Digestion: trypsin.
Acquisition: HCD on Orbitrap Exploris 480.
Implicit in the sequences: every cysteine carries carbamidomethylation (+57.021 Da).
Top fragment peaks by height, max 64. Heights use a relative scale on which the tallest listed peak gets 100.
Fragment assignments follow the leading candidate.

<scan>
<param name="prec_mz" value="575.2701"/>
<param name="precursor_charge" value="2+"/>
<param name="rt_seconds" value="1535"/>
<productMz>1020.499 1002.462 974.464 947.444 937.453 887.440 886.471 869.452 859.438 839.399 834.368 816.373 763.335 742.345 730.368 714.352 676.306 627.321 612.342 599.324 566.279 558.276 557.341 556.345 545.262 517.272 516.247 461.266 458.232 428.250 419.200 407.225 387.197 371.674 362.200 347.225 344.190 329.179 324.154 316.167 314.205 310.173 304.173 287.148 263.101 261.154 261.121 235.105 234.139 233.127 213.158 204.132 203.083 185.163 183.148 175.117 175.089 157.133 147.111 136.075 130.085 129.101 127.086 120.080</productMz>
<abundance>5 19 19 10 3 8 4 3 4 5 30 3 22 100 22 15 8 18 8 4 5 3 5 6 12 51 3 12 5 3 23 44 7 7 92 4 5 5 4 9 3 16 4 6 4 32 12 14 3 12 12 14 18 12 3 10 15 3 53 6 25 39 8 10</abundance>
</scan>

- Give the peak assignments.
  - 175.12: y1
- 387.20: y3
- 458.23: y4
- 545.26: y5
- 834.37: y8
- 947.44: y9
- 203.08: b2
- 316.17: b3
- 763.34: b8
- 816.37: y8-H2O
- 175.09: a2

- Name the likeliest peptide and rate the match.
  AMIAAM[Oxidation]SAPDR (confident, 99%)

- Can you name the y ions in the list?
  y1, y3, y4, y5, y8 and y9.

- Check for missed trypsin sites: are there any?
  No, none.